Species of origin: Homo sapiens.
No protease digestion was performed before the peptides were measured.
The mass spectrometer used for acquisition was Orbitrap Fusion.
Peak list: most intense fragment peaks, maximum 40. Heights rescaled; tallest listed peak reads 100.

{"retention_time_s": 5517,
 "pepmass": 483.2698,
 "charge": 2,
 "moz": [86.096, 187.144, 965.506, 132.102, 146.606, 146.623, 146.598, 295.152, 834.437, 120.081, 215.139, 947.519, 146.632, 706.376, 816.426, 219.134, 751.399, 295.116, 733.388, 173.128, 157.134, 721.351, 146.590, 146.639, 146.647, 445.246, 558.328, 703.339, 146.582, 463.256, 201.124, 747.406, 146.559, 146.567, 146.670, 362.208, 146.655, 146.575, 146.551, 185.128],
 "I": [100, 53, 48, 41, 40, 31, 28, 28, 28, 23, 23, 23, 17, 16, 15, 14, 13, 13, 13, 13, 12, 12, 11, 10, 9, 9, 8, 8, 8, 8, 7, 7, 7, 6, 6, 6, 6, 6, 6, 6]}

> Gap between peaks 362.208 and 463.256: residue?
Observed difference: 101.048. Matching residue: threonine (T). Residue mass: 101.048.

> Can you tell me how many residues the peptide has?
Length: 9 residues.

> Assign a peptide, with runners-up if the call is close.
TLFTIGNSI - 0.99

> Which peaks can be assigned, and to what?
imm L/I at 86.096; a2 at 187.144; y1 at 132.102; b8 at 834.437; imm F at 120.081; b2 at 215.139; b8-18 at 816.426; y2 at 219.134; y7 at 751.399; y7-18 at 733.388; b4-18 at 445.246; b5-18 at 558.328; b4 at 463.256; y2-18 at 201.124; b7 at 747.406; b3 at 362.208

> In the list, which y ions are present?
y1, y2 and y7.

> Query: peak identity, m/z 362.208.
mz=362.208; ion=b3; description=the first 3 residues (TLF), charge 1+

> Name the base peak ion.
For m/z 86.096, the assignment is imm L/I: the immonium ion of leucine or isoleucine.